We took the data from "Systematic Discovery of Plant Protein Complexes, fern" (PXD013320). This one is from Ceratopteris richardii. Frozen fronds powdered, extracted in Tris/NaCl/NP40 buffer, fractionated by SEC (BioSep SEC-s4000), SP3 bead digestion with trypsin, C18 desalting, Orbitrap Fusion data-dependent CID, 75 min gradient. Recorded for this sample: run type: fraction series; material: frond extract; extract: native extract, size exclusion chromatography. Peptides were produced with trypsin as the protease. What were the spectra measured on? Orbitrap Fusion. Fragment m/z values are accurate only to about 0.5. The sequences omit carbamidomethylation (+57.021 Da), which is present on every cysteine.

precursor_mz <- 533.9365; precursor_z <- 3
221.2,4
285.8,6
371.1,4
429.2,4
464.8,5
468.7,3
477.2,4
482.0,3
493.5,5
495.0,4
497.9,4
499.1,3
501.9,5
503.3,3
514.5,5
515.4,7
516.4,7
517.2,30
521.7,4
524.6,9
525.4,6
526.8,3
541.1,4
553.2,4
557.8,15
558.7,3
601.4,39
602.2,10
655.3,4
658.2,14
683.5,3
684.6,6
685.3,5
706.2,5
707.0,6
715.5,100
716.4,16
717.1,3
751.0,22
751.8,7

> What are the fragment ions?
{"y8++": 464.8, "y9++ +W": 557.8, "y10++ +S": 601.4, "y11++ +L": 658.2, "y12++ +D": 715.5, "y13++ +A": 751.0}

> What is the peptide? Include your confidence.
VADLSWAIM[+15.9949]HEVGR
Confidence in the match: 0.99
Other candidates: n/a

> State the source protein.
mitochondrial processing peptidase (KP509_02G110100, A0A8T2VL33), residues 383 to 396; number of other genes with the same peptide: 1.

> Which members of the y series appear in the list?
y8, y9, y10, y11, y12 and y13.

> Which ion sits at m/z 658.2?
At m/z 658.2 the ion is y11++, which denotes the last 11 residues (LSWAIMHEVGR), charge 2+.

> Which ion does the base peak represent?
It is y12++ at m/z 715.5: the last 12 residues (DLSWAIMHEVGR), charge 2+.